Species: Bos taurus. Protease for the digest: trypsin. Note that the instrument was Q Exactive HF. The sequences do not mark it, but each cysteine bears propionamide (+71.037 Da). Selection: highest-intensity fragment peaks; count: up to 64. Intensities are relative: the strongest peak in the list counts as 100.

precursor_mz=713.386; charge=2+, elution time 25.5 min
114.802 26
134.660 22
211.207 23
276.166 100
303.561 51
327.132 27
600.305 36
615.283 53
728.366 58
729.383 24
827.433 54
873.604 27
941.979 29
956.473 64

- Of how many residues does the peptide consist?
  Its length is 12 residues.

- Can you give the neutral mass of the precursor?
  1424.757 Da, obtained as 2 × (m/z − 1.00728).

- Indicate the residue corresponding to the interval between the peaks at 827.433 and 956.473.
  Between the peaks lies a gap of 129.040, matching glutamate (E), for which the residue mass is 129.043.

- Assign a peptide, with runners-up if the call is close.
  LIDKEVISHDTR
Match confidence: 99%

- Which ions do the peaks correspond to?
  276.166  y2
600.305  y10++
615.283  y5
728.366  y6
827.433  y7
956.473  y8

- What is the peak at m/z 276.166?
  m/z 276.166: y2, the last 2 residues (TR), charge 1+.

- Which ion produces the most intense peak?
  What appears at m/z 276.166 is y2, namely the last 2 residues (TR), charge 1+.